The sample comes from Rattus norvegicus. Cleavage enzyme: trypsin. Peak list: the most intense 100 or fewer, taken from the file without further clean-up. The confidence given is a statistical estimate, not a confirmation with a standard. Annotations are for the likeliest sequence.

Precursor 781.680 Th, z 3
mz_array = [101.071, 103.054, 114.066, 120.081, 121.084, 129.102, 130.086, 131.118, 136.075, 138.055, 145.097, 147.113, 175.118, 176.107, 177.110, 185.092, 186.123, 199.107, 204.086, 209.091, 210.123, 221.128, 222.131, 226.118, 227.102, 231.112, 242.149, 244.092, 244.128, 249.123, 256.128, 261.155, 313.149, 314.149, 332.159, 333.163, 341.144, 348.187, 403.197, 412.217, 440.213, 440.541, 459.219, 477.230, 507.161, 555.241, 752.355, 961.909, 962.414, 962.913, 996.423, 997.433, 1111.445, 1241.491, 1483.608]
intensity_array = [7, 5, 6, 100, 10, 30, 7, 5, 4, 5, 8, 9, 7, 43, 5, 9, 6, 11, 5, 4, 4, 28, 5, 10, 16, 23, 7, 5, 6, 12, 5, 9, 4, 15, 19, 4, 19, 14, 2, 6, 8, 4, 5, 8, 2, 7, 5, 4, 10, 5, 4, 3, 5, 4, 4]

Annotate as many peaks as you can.
y(1) +K 147.113; y(2) +N 261.155; y(3) +S 348.187; y(4) +E 477.230; y(6) +FQ 752.355; y(8) +ED 996.423; y(9) +D 1111.445; y(12) +DKE 1483.608; y(16)²⁺ 961.909; b(2) +FT 249.123; y(1)-H2O 129.102; y(1)-NH3 130.086; y(2)-NH3 244.128; y(4)-H2O 459.219; b(2)-H2O 231.112; b(3)-H2O 332.159; b(4)-H2O 403.197; a(2) 221.128; internal PE-CO 199.107; internal PE-H2O 209.091; internal PE 227.102; internal EN 244.092; internal PEN 341.144; internal PENV 440.213; internal PENVD 555.241; immonium Q 101.071; immonium F 120.081; immonium F iso1 121.084; a(2) iso1 222.131; b(3)-H2O iso1 333.163; y(8) iso1 997.433

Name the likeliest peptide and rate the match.
FTTAPENVDKEDEDFQESNK
Confidence: 0.99

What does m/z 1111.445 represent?
At m/z 1111.445: y(9), corresponding to the last 9 residues (DEDFQESNK), charge 1+.